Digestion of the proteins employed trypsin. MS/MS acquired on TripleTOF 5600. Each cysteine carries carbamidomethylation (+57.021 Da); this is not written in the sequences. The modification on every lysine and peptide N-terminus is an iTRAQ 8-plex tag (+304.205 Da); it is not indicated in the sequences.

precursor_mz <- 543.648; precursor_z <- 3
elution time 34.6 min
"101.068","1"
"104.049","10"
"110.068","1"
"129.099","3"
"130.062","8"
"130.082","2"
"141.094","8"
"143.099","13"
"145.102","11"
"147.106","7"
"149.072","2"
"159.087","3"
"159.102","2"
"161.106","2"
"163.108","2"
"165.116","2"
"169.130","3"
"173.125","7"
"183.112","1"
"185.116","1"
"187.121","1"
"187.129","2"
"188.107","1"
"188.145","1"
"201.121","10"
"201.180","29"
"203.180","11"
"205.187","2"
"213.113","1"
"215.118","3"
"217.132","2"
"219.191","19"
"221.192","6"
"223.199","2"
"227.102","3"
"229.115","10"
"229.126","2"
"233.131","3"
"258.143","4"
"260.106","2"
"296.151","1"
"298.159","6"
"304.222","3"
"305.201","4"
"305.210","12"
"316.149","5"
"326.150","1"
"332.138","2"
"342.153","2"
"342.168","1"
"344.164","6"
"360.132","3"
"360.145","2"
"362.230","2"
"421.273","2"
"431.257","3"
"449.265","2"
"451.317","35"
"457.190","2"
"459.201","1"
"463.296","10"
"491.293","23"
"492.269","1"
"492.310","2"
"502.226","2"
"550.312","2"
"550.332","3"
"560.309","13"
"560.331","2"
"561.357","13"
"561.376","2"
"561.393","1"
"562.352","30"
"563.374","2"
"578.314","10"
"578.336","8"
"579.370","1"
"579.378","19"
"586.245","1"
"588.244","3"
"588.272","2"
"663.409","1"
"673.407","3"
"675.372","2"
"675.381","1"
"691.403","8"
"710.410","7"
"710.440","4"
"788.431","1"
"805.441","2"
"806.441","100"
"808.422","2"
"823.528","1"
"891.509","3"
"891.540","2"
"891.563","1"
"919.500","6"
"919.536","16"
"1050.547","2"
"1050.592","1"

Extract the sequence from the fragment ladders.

The precursor sits at m/z 543.648 with charge 3+, so the neutral mass is 1627.922 Da.

y series, C-terminal end first, starting from the mass of water plus a proton (19.018):
y1 451.317: +432.299 = K(+304.21)
y2 579.378: +128.061 = Q
y3 710.410: +131.032 = M
Final y -> MH+: 918.52 = an open gap

b series, reading in from the N-terminus, initial value a proton (1.007):
b1 491.293: +490.286 = W with the terminal +304.21
b2 578.314: +87.021 = S
b3 691.403: +113.089 = L/I
b4 806.441: +115.038 = D
b5 919.536: +113.095 = L/I
Mass difference, last b ion to MH+ minus H2O: 691.38 = an open gap

Sequence matched: WSLDLMQK (theoretical mass 1627.922 Da). The masses do not tell L from I, so that choice is not read from the ladders.

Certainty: very high, 99%
Ions assigned:
- 806.441: b4
- 451.317: y1
- 562.352: y2-NH3
- 491.293: b1
- 579.378: y2
- 919.536: b5
- 560.309: b2-H2O
- 305.210: cleaved tag
- 578.314: b2
- 463.296: a1
- 201.121: int(SL)
- 691.403: b3
- 710.410: y3
- 316.149: int(SLD)
- 550.332: a2
- 673.407: b3-H2O
- 1050.547: b6
- 260.106: int(MQ)
- 183.112: int(SL-H2O)
- 788.431: b4-H2O
- 663.409: a3